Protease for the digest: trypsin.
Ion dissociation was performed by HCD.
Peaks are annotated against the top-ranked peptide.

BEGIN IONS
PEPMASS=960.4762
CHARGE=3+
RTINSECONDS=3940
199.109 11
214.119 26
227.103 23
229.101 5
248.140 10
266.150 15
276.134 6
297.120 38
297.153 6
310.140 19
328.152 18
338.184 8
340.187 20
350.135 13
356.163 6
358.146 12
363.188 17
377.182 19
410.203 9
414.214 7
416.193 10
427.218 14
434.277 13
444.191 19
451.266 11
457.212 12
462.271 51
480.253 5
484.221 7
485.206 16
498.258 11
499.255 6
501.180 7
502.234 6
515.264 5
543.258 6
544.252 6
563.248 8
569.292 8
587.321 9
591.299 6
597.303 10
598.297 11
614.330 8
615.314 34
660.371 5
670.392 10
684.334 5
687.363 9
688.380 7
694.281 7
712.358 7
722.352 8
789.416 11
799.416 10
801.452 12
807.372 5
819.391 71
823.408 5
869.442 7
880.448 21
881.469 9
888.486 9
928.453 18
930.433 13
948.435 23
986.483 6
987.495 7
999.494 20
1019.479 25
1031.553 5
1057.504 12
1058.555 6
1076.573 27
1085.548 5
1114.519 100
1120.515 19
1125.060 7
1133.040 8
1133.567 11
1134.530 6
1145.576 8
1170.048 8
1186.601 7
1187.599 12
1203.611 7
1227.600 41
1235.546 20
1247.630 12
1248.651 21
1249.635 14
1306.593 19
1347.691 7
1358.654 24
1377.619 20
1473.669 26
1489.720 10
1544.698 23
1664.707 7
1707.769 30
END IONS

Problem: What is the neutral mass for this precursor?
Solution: 2878.407 Da. Working: subtract the proton mass 1.00728 from the m/z, then multiply by 3.

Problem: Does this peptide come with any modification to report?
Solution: No modification to report.

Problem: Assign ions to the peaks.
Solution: 248.140 a_2, 266.150 PPA internal, 276.134 b_2, 310.140 PTE-H2O internal, 328.152 PTE internal, 340.187 PEL internal, 356.163 b_3-NH3, 358.146 EPM internal, 363.188 y_3, 410.203 y_7++, 427.218 VPTE internal, 457.212 PMEV internal, 462.271 PPAPV internal, 484.221 b_4-H2O, 485.206 b_4-NH3, 498.258 PTEVA internal, 502.234 b_4, 569.292 PTEVAA internal, 587.321 a_5, 591.299 y_5, 597.303 b_5-H2O, 598.297 b_5-NH3, 615.314 b_5, 712.358 b_6, 722.352 y_6, 819.391 y_7, 880.448 b_8, 930.433 y_8-H2O, 948.435 y_8, 1019.479 y_9, 1058.555 b_10-H2O, 1076.573 b_10, 1120.515 y_10, 1133.040 y_22++, 1235.546 y_11, 1306.593 y_12, 1377.619 y_13

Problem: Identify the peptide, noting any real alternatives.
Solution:
1) QFPELPPAPVPTEVAADTAEPMEVSEK, 99%
Further peaks fit a co-eluting peptide: NVYADMLGEENAYLYR/2 at m/z 960.94, with 214.119 b_2, 338.184 y_2, 377.182 b_3, 451.266 y_3, 563.248 b_5, 614.330 y_4, 807.372 b_7, 928.453 y_7, 1114.519 y_9, 1227.600 y_10, 1473.669 y_12, 1544.698 y_13, 1707.769 y_14